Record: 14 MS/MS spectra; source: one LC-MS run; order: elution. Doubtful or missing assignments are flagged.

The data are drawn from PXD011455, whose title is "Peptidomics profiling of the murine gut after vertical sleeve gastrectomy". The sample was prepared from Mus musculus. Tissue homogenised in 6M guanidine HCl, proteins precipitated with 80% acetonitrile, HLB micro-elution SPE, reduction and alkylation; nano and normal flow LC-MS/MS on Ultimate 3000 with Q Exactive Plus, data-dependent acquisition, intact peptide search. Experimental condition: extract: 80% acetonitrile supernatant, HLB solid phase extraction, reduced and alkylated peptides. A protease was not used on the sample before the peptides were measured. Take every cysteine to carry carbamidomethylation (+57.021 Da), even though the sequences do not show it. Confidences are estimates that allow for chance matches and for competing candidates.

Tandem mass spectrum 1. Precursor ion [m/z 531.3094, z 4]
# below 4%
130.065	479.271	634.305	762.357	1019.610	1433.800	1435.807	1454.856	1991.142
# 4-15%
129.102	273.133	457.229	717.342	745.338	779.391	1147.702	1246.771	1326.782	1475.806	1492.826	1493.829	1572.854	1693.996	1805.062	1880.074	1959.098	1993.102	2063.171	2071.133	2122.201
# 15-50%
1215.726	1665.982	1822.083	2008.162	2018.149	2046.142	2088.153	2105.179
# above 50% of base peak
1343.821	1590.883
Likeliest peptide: NWRPPQPVKGRVVRASFK
Match probability: 90%
Assigned peaks:
ion	m/z
y1-H2O	129.102
a2	273.133
b3	457.229
internal RPPQ	479.271
b5-NH3	634.305
b6-NH3	762.357
b6	779.391
y9	1019.610
y10	1147.702
y11	1246.771
y12	1343.821
y13-NH3	1454.856
y15	1665.982
y16-NH3	1805.062
y16	1822.083
y17-NH3	1991.142
y17	2008.162
precursor	2122.201

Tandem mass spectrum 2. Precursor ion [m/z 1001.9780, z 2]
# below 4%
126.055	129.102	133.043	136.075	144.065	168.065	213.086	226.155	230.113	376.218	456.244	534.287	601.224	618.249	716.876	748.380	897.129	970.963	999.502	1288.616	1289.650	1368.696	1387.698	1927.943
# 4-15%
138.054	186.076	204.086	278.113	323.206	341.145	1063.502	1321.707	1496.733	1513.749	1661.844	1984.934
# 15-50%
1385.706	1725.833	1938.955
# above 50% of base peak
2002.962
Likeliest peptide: YNPDQPPKPGM[Oxidation]IDSATQK
Match probability: 85%
Assigned peaks:
ion	m/z
y1-H2O	129.102
immonium Y	136.075
b2	278.113
internal PPK	323.206
internal PDQ	341.145
y3	376.218
y5	534.287
b5-NH3	601.224
b5	618.249
y14-H2O 2+	748.380
y10-CH4SO	999.502
y10	1063.502
y13-CH4SO	1321.707
y13	1385.706
y14-NH3	1496.733
y14	1513.749
y16-CH4SO	1661.844
y16	1725.833

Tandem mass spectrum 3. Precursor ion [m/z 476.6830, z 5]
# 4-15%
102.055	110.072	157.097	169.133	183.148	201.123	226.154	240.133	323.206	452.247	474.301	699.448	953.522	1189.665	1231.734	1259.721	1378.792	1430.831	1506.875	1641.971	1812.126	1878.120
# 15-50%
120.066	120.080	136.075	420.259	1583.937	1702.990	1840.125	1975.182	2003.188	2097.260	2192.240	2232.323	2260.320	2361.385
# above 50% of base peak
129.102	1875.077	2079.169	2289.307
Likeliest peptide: [Acetyl]-SKPPPKPVKPGQVKVFRALYT
Match probability: 90%
Assigned peaks:
ion	m/z
a1	102.055
y1	120.066
immonium F	120.080
immonium Y	136.075
b2-H2O	240.133
internal KPP	323.206
internal KPPP	420.259
b4	452.247
y12	1378.792
y13	1506.875
y15	1702.990
b19	2097.260
y20-H2O	2232.323
b20	2260.320

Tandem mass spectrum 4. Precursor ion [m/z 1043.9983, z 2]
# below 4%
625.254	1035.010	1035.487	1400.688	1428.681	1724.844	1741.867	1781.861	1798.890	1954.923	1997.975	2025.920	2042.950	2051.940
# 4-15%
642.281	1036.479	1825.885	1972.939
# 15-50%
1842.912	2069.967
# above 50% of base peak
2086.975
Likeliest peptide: [Acetyl]-SDTPASTFGGRRAVPPNNSN
Match probability: 60%
Assigned peaks:
ion	m/z
y6-NH3	625.254
y6	642.281
precursor-H2O 2+	1035.010
precursor-NH3 2+	1035.487
b14-NH3	1428.681
y17-NH3	1724.844
y17	1741.867
y18-NH3	1825.885
y18	1842.912
b19	1954.923

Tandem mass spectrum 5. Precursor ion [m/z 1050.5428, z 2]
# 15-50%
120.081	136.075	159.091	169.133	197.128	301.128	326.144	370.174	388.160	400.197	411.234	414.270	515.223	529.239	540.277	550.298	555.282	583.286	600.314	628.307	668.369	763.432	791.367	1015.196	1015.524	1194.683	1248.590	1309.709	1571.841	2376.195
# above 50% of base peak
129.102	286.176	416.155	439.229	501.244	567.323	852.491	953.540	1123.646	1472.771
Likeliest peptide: LDGGWVYDAGLTPNNLKPVA
Match probability: 90%
Assigned peaks:
ion	m/z
immonium Y	136.075
immonium W	159.091
internal PV-CO	169.133
internal PV	197.128
y3	286.176
internal GGW	301.128
internal PNN	326.144
internal GGWV	400.197
y4	414.270
internal DGGW	416.155
internal PNNL	439.229
a5	501.244
b5	529.239
internal PNNLK	567.323
a6	600.314
b6	628.307
b7	791.367
y8	852.491
y9	953.540
y11	1123.646
y12	1194.683
b12	1248.590
y13	1309.709
y14	1472.771
y15	1571.841

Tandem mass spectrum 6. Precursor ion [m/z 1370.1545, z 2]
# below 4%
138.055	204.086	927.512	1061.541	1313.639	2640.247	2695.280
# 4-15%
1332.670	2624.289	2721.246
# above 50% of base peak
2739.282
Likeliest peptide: DVFIGSYYTVFDRDNNRVGFANAV
Match probability: 60%
Assigned peaks:
ion	m/z
y10	1061.541
y12	1332.670
y23	2624.289

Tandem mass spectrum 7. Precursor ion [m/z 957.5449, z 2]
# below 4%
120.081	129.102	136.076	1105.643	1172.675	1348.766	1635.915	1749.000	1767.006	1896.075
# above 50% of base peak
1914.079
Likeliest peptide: [Acetyl]-AAARASLGRILPESSILF
Match probability: 60%
Assigned peaks:
ion	m/z
immonium F	120.081
b11-NH3	1105.643
b13	1348.766
b16	1635.915
b17	1749.000
precursor	1914.079

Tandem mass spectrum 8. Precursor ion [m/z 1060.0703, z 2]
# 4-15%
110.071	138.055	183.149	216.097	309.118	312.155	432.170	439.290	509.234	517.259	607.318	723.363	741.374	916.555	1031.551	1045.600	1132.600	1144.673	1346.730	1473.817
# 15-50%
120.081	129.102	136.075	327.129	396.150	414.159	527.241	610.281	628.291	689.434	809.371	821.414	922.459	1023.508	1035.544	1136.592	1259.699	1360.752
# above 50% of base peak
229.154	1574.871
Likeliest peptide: ESQSLTLTDVENLHLPLPL
Match probability: 99%
Assigned peaks:
ion	m/z
immonium H	110.071
internal SQ	216.097
y2	229.154
b3-H2O	327.129
b4-H2O	414.159
b4	432.170
y4	439.290
b5-H2O	527.241
b6-H2O	628.291
y6	689.434
b7-H2O	741.374
y8	916.555
y9	1045.600
y10	1144.673
y11	1259.699
y12	1360.752
y13	1473.817
y14	1574.871

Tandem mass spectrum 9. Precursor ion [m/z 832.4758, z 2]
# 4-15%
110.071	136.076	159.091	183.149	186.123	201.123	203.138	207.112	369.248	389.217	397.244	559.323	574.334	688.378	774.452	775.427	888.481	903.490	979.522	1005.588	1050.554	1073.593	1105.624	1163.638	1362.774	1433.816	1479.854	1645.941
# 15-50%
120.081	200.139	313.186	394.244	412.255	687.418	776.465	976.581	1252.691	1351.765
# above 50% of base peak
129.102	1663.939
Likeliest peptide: [Acetyl]-AAKVFESIGKFGLALA
Match probability: 99%
Assigned peaks:
ion	m/z
immonium F	120.081
y2	203.138
b3	313.186
y4-H2O	369.248
internal FGLA	389.217
b4-H2O	394.244
b4	412.255
b5	559.323
y8	776.465
b8	888.481
y10	976.581
b10	1073.593
y11	1105.624
y12	1252.691
y13	1351.765
y14	1479.854
precursor	1663.939

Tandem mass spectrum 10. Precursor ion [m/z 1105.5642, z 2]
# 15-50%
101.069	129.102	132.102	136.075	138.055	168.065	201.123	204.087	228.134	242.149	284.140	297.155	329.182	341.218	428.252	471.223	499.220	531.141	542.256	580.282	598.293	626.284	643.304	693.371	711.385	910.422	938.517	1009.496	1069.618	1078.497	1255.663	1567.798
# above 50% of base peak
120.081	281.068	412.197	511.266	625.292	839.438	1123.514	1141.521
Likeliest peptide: VGGQEATPNTWPWQVSLQVL
Match probability: 90%
Assigned peaks:
ion	m/z
immonium Q	101.069
a2	129.102
y1	132.102
internal SLQ	329.182
y3-H2O	341.218
internal PWQ	412.197
internal QVSL	428.252
b5	471.223
internal PWQV	511.266
b6	542.256
b7-H2O	625.292
b7-NH3	626.284
b7	643.304
internal PWQVSL	711.385
y9	1069.618
b11-H2O	1123.514
b11	1141.521
y10	1255.663
y13	1567.798

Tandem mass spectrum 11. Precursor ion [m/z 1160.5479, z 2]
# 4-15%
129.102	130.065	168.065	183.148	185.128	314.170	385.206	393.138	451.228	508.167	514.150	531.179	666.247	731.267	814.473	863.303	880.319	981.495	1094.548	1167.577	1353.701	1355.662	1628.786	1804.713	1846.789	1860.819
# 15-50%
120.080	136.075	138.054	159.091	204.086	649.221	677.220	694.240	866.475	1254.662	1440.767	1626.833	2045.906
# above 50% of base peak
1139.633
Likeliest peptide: WDDNYWSVDPLDRALAELAA
Match probability: 90%
Assigned peaks:
ion	m/z
immonium Y	136.075
immonium W	159.091
internal AL	185.128
internal LAE	314.170
y4-H2O	385.206
internal DNY	393.138
internal DDNY	508.167
b4-NH3	514.150
b4	531.179
a5	666.247
b5-NH3	677.220
b5	694.240
y8	814.473
b6	880.319
y11	1139.633
y12	1254.662
y14	1440.767
y15	1626.833

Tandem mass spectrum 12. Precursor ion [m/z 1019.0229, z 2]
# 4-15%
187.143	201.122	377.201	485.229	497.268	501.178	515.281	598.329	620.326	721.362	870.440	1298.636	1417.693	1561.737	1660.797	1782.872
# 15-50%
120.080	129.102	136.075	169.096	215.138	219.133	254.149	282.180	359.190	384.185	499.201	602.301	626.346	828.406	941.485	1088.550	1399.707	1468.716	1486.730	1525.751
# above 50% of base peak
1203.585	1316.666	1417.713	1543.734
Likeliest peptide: APISSGLSDLFDLTSGVGTLS
Match probability: 99%
Assigned peaks:
ion	m/z
immonium F	120.080
b2	169.096
internal LT-CO	187.143
y2-H2O	201.122
internal LT	215.138
y2	219.133
b3	282.180
y4-H2O	359.190
y4	377.201
y6-H2O	515.281
y7	620.326
b7	626.346
y8	721.362
b9	828.406
b10	941.485
b11	1088.550
b12	1203.585
b13	1316.666
b14-H2O	1399.707
b14	1417.713
b15-H2O	1486.730

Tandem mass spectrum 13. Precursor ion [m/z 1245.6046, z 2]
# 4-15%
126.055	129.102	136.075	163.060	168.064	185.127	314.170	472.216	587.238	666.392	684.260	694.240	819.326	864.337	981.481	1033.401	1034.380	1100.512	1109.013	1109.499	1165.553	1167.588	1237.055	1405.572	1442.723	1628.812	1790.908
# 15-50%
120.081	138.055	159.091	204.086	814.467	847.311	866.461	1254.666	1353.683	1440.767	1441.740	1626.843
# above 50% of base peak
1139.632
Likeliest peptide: LGWDDNYWSVDPLDRALAELAA
Match probability: 90%
Assigned peaks:
ion	m/z
immonium Y	136.075
immonium W	159.091
internal AL	185.127
internal LAE	314.170
b4	472.216
b5	587.238
internal PLDRAL	666.392
b6-NH3	684.260
y8	814.467
b7-NH3	847.311
b7	864.337
b8-NH3	1033.401
b19-NH3 2+	1100.512
b19 2+	1109.013
y11	1139.632
b20 2+	1165.553
y12	1254.666
y14	1440.767
y15	1626.843

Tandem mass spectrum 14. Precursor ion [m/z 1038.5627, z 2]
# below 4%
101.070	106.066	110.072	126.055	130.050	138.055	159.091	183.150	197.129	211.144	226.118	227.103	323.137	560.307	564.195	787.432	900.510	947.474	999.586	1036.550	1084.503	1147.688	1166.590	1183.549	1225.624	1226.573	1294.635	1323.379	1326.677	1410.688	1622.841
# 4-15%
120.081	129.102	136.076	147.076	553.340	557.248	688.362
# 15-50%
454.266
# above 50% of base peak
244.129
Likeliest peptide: GQSGFFPLSYVQVLVPLPQ
Match probability: 90%
Assigned peaks:
ion	m/z
immonium Q	101.070
immonium F	120.081
y1-NH3	130.050
immonium Y	136.076
y1	147.076
internal PL-CO	183.150
internal VP	197.129
internal PL	211.144
y2-H2O	226.118
y2-NH3	227.103
y2	244.129
y4	454.266
y5	553.340
internal PLSYV	560.307
internal PLSYVQ	688.362
b10	1084.503
b12-NH3	1294.635
b13	1410.688
b15	1622.841